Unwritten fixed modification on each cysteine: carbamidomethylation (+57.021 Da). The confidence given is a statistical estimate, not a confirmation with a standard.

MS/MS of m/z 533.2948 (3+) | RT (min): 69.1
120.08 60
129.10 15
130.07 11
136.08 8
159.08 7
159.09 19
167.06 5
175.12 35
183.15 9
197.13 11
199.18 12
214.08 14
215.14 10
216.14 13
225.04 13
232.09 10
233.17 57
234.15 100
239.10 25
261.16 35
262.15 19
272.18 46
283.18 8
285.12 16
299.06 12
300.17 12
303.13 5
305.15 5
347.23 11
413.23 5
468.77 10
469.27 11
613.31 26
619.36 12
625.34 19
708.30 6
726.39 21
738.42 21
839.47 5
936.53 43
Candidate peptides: {"LFVSGSAPLLAETHR": "confident, 99%"}
Modified residues: none
Share of listed intensity explained: 43%
Bond coverage: 7 of 14
Residues the ladder does not order: L1-F2, V3-A7, A11-E12, T13-H14
Peak annotations: immonium F 120.08 | y1 175.12 | SGS-H2O internal 214.08 | SGS internal 232.09 | a2 233.17 | b2 261.16 | SGSA internal 303.13 | y3 413.23 | y8 2+ 468.77 | y8 2+ M+1 469.27 | y5 613.31 | y6 726.39 | y7 839.47 | y8 936.53

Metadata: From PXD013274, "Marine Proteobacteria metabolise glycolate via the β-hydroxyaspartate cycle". The sample comes from Paracoccus denitrificans PD1222. Sample details: strain: PD1222; material: cells; time: mid-exponential phase; extract: SDS lysate, tryptic peptides (SP3). Proteins were cut into peptides with trypsin. Acquisition instrument: Q Exactive.